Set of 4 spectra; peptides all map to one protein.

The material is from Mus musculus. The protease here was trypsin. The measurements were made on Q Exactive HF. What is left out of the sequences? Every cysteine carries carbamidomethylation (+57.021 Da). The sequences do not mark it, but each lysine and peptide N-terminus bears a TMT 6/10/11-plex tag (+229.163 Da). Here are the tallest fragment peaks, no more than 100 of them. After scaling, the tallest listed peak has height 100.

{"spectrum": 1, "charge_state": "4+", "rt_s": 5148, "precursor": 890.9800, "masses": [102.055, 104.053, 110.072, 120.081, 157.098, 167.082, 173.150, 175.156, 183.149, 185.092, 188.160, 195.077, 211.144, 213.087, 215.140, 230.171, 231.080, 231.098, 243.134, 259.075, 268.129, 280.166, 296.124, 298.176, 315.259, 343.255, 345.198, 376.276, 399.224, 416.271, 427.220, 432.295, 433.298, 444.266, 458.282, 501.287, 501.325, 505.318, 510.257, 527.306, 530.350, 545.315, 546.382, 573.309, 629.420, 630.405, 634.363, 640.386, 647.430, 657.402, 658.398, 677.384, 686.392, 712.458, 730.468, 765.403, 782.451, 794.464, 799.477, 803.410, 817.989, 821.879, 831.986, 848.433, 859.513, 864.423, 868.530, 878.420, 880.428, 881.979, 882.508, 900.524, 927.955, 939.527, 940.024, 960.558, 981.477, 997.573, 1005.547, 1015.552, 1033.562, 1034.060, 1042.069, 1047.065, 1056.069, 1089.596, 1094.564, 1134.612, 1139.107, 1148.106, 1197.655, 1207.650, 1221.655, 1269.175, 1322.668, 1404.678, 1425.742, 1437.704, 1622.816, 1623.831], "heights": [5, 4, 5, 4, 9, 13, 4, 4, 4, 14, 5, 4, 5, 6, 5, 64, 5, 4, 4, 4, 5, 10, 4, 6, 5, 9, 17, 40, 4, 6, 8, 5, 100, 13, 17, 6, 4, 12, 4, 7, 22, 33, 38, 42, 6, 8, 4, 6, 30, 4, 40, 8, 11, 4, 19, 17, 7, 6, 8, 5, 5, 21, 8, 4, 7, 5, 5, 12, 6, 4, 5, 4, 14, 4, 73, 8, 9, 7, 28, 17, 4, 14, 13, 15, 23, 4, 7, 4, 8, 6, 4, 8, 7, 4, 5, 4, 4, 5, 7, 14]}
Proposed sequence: DVTLPLEAERPLVTDMTPSLETEM[+15.9949]TLGK
Reliability: secure, 99%
What each peak is: 376.276 y1 +K, 433.298 y2 +G, 546.382 y3 +L, 647.430 y4 +T, 794.464 y5 +M[+15.9949], 345.198 b1 +D, 444.266 b2 +V, 545.315 b3 +T, 658.398 b4 +L, 868.530 b6 +PL, 997.573 b7 +E, 1197.655 b9 +AE, 677.384 b10^2+ +R, 782.451 b12^2+ +PL, 831.986 b13^2+ +V, 882.508 b14^2+ +T, 940.024 b15^2+ +D, 1005.547 b16^2+ +M, 1056.069 b17^2+ +T, 1148.106 b19^2+ +PS, 1269.175 b21^2+ +LE, 629.420 y4-18, 630.405 y4-17, 730.468 y5-64, 859.513 y6-64, 960.558 y7-64, 1089.596 y8-64, 527.306 b3-18, 640.386 b4-18, 1047.065 b17-18^2+, 1139.107 b19-18^2+, 416.271 a2, 157.098 internal PS-28, 167.082 internal PS-18, 183.149 internal LP-28, 185.092 internal PS, 211.144 internal LP, 213.087 internal ET-18, 215.140 internal TL, 231.098 internal ET, 243.134 internal LE, 280.166 internal PSL-18, 298.176 internal PSL, 399.224 internal TPSL, 427.220 internal PSLE, 102.055 Imm-E, 104.053 Imm-M, 230.171 cleaved tag

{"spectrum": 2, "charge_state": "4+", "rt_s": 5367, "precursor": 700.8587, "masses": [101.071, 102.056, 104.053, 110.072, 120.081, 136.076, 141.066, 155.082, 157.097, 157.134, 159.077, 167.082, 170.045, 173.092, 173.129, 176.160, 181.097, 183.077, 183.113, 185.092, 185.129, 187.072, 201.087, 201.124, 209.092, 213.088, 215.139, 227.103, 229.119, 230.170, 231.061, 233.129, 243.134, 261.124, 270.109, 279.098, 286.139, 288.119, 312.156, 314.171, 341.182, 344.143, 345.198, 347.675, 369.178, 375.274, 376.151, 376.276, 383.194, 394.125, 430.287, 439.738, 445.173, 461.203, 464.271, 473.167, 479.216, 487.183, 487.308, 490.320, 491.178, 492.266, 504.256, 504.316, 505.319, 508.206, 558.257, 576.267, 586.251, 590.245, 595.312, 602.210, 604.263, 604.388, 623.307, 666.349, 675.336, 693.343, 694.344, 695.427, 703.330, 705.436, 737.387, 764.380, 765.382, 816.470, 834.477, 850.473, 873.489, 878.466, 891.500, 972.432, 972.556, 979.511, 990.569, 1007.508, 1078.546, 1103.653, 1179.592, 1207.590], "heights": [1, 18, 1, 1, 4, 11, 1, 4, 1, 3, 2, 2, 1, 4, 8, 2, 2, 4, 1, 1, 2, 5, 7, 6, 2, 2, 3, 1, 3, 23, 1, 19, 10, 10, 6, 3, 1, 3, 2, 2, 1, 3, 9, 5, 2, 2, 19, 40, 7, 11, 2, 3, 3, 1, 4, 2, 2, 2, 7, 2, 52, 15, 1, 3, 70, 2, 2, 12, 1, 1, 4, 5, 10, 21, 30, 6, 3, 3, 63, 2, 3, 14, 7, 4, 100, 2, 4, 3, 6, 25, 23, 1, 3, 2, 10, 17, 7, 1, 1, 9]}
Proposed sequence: DFMAALEAEPYDDIVGETVEK
Reliability: secure, 99%
What each peak is: 376.276 y1 +K, 505.319 y2 +E, 604.388 y3 +V, 705.436 y4 +T, 834.477 y5 +E, 891.500 y6 +G, 990.569 y7 +V, 1103.653 y8 +I, 345.198 b1 +D, 492.266 b2 +F, 623.307 b3 +M, 694.344 b4 +A, 765.382 b5 +A, 878.466 b6 +L, 1007.508 b7 +E, 1078.546 b8 +A, 1207.590 b9 +E, 487.308 y2-18, 816.470 y5-18, 873.489 y6-18, 972.556 y7-18, 464.271 a2, 595.312 a3, 666.349 a4, 737.387 a5, 850.473 a6, 979.511 a7, 1179.592 a9, 157.097 internal VG, 157.134 internal AL-28, 159.077 internal GE-28, 173.092 internal EA-28, 173.129 internal TV-28, 183.077 internal EA-18, 183.113 internal TV-18, 185.129 internal AL, 187.072 internal GE, 201.087 internal EA, 201.124 internal TV, 209.092 internal EP-18, 215.139 internal LE-28, 227.103 internal EP, 229.119 internal DI, 231.061 internal DD, 233.129 internal PY-28, 243.134 internal LE, 261.124 internal PY, 270.109 internal GET-18, 279.098 internal YD, 286.139 internal VGE, 288.119 internal GET, 314.171 internal ALE, 344.143 internal DDI, 376.151 internal PYD, 394.125 internal YDD, 461.203 internal AEPY, 491.178 internal PYDD, 604.263 internal PYDDI, 703.330 internal PYDDIV, 102.056 Imm-E, 104.053 Imm-M, 120.081 Imm-F, 136.076 Imm-Y, 230.170 cleaved tag

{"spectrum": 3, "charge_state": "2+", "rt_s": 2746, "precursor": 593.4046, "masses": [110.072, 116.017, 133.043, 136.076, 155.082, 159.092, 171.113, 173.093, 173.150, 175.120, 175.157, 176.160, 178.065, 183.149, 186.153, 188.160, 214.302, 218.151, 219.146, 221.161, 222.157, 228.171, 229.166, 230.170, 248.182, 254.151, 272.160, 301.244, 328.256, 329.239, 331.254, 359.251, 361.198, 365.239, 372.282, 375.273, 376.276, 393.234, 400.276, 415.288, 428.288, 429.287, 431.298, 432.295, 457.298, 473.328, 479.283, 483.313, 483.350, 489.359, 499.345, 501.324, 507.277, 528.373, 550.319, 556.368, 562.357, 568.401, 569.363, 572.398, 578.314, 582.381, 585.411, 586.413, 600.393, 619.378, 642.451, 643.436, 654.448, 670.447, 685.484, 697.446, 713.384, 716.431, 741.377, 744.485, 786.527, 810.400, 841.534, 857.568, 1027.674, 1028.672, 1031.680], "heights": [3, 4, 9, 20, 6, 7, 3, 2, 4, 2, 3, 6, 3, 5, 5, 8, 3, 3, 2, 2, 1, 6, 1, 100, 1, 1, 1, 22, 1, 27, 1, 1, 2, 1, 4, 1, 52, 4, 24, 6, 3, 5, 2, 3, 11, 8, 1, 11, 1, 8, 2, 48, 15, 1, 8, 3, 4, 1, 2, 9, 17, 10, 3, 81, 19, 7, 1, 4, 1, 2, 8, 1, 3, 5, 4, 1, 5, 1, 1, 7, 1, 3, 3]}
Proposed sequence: VATVPIK
Reliability: secure, 99%
What each peak is: 376.276 y1 +K, 489.359 y2 +I, 586.413 y3 +P, 685.484 y4 +V, 786.527 y5 +T, 857.568 y6 +A, 429.287 y6^2+, 329.239 b1 +V, 400.276 b2 +A, 501.324 b3 +T, 600.393 b4 +V, 697.446 b5 +P, 359.251 y1-17, 568.401 y3-18, 483.313 b3-18, 582.381 b4-18, 301.244 a1, 372.282 a2, 473.328 a3, 572.398 a4, 155.082 internal AT-18, 173.093 internal AT, 254.151 internal ATV-18, 272.160 internal ATV, 230.170 cleaved tag

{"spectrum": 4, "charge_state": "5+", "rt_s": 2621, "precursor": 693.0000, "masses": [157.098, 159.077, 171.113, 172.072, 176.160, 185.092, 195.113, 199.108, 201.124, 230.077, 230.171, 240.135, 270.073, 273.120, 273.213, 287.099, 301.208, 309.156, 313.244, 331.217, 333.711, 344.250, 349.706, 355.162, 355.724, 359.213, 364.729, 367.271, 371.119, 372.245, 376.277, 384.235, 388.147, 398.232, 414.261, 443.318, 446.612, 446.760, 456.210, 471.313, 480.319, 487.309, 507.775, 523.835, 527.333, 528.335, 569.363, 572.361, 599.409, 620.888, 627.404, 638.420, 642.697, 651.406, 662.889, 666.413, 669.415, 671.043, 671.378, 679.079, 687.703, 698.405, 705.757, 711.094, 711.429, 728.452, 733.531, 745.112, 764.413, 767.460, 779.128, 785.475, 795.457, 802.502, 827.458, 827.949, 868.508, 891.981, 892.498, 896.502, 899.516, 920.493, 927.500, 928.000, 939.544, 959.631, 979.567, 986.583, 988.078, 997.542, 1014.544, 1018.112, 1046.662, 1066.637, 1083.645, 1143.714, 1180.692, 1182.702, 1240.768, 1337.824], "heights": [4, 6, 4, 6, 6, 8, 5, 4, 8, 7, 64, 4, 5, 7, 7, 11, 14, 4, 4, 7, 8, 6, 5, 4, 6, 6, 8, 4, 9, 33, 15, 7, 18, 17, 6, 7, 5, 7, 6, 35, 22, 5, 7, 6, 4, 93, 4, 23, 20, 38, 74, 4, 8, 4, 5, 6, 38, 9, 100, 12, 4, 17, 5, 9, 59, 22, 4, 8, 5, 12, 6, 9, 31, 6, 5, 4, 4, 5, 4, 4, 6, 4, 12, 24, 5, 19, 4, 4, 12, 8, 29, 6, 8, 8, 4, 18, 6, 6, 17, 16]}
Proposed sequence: AAVGVTGNDITTPPNKEPPPSPEKK
Reliability: probable, 90%
What each peak is: 376.277 y1 +K, 733.531 y2 +K, 367.271 y2^2+, 959.631 y4 +PE, 480.319 y4^2+, 1046.662 y5 +S, 523.835 y5^2+, 1143.714 y6 +P, 572.361 y6^2+, 1240.768 y7 +P, 620.888 y7^2+, 414.261 y7^3+, 1337.824 y8 +P, 669.415 y8^2+, 446.612 y8^3+, 1018.112 y12^2+, 679.079 y12^3+, 1066.637 y13^2+ +P, 711.429 y13^3+, 745.112 y14^3+ +T, 301.208 b1 +A, 372.245 b2 +A, 471.313 b3 +V, 528.335 b4 +G, 627.404 b5 +V, 728.452 b6 +T, 785.475 b7 +G, 899.516 b8 +N, 1014.544 b9 +D, 767.460 b7-18, 273.213 a1, 344.250 a2, 443.318 a3, 599.409 a5, 157.098 internal VG, 159.077 internal TG, 171.113 internal AV, 172.072 internal GN, 185.092 internal PS, 195.113 internal PP, 199.108 internal TP, 201.124 internal VT, 230.077 internal ND, 273.120 internal TGN, 287.099 internal GND, 309.156 internal PPN, 388.147 internal TGND, 487.309 internal KE, 569.363 internal PNK, 666.413 internal PPNK, 698.405 internal PNKE, 795.457 internal PPNKE, 230.171 cleaved tag

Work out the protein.
Microtubule-associated protein 4 (Map4, P27546).

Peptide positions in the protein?
DFMAALEAEPYDDIVGETVEK (24-44), DVTLPLEAERPLVTDMTPSLETEMTLGK (431-458), VATVPIK (558-564), AAVGVTGNDITTPPNKEPPPSPEKK (647-671).

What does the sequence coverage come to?
7% (81 of 1125 residues).